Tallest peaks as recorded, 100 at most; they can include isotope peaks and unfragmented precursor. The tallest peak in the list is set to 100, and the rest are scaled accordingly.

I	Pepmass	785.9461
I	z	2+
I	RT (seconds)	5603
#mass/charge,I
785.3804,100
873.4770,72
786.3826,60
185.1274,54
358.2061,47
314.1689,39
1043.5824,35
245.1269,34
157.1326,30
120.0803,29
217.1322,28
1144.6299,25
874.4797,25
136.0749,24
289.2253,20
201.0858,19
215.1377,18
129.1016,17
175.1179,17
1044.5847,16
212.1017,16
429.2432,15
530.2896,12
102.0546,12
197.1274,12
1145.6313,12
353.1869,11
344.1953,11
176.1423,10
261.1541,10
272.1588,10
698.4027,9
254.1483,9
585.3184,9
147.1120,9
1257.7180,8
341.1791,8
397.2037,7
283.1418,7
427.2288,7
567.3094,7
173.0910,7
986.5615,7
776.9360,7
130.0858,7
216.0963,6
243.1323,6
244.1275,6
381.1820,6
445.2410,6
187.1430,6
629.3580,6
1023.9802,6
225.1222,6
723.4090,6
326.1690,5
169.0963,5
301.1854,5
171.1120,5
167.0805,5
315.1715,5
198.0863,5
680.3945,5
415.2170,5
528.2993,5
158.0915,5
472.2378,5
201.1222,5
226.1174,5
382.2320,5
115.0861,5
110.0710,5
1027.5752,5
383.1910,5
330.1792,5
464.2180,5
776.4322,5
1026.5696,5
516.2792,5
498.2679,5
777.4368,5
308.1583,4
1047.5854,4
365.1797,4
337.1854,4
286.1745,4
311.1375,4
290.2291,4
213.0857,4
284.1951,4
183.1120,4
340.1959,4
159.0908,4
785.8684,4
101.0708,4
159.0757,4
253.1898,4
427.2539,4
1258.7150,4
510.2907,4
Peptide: IAELTGLPFVTAPNK
Match confidence: 0.99
Mods: none
Chemical formula: C73H119N17O21
Calculated monoisotopic mass: 1569.8766 Da
Precursor error: +0.6 ppm
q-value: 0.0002
From protein: fumarate hydratase (Bma-fum-1, A0A4E9FCM9)
Taxon: Brugia malayi
Precursor neutral mass: 1569.878 Da
Stretches of unproven order: I1-A2
What each peak is: 873.4770 [y8] | 185.1274 [b2] | 358.2061 [y3] | 314.1689 [b3] | 1043.5824 [y10] | 245.1269 [PF internal] | 157.1326 [a2] | 120.0803 [imm. F] | 217.1322 [PF-CO internal] | 1144.6299 [y11] | 874.4797 [y8+i] | 201.0858 [AE internal] | 215.1377 [LT internal] | 129.1016 [y1-H2O] | 1044.5847 [y10+i] | 212.1017 [PN internal] | 429.2432 [y4] | 530.2896 [y5] | 102.0546 [imm. E] | 197.1274 [LT-H2O internal] | 1145.6313 [y11+i] | 344.1953 [PFV internal] | 261.1541 [y2] | 272.1588 [LTG internal] | 698.4027 [b7] | 254.1483 [LTG-H2O internal] | 585.3184 [b6] | 147.1120 [y1] | 1257.7180 [y12] | 341.1791 [y3-NH3] | 567.3094 [b6-H2O] | 173.0910 [TA internal] | 986.5615 [y9] | 776.9360 [prec-H2O^2] | 130.0858 [y1-NH3] | 243.1323 [EL internal] | 244.1275 [y2-NH3] | 445.2410 [PFVT internal] | 187.1430 [LT-CO internal] | 629.3580 [y6] | 225.1222 [EL-H2O internal] | 169.0963 [AP internal] | 171.1120 [GL internal] | 315.1715 [b3+i] | 680.3945 [b7-H2O] | 415.2170 [AELT internal] | 528.2993 [b5] | 201.1222 [VT internal] | 776.4322 [y7] | 516.2792 [PFVTA internal] | 777.4368 [prec-H2O^2+i] | 286.1745 [a3] | 183.1120 [VT-H2O internal] | 340.1959 [y3-H2O] | 159.0757 [TG internal] | 427.2539 [b4] | 1258.7150 [y12+i] | 510.2907 [b5-H2O]

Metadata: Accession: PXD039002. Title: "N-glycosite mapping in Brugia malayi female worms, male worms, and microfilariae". Origin (species): Brugia malayi. Experimental condition: material: microfilariae; time: microfilariae; treatment: PNGase F deglycosylation in 18O water; extract: total tryptic peptides (no enrichment). Proteolytic enzyme: trypsin. Measured on Q Exactive (HCD).